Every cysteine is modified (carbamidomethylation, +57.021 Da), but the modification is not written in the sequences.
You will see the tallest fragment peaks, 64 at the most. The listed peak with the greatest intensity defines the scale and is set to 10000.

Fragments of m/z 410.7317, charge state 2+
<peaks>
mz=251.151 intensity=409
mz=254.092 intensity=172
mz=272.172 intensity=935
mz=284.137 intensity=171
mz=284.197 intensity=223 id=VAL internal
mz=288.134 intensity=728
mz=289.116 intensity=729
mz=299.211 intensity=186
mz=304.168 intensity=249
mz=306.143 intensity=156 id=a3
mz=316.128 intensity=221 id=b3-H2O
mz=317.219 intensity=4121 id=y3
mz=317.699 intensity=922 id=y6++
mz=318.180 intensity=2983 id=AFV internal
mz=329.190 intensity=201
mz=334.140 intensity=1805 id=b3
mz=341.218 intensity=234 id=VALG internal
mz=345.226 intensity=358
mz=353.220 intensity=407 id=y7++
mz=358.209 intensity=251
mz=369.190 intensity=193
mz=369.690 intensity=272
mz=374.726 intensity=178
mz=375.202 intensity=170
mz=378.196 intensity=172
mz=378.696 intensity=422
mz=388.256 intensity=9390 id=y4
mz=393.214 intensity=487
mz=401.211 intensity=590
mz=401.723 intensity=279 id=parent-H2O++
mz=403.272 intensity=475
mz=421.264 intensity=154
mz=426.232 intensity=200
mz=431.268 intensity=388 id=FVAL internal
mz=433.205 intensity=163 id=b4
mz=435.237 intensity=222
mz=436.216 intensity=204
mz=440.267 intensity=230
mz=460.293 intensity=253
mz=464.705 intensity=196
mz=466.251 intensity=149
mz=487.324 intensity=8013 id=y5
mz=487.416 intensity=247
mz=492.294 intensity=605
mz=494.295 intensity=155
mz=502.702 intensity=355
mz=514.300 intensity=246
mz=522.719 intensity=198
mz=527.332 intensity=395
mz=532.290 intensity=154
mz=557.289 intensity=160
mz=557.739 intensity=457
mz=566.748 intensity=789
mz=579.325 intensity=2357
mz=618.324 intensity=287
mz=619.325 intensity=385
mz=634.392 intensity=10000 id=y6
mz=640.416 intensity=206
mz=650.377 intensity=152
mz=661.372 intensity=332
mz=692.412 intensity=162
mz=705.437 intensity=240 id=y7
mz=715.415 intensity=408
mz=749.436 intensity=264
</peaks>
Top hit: DAFVALGK, secure, 99%
Chemical formula: C38H61N9O11
Precursor error: -0.3 ppm
Intensity explained: 70%
Organism: Myxococcus xanthus

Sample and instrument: The biological source of the sample is Myxococcus xanthus DK 1622. Sample conditions: strain: DK1622 background; material: cells. Proteins were subjected to digestion with trypsin. MS instrument: Orbitrap Exploris 480 | fragmentation: HCD.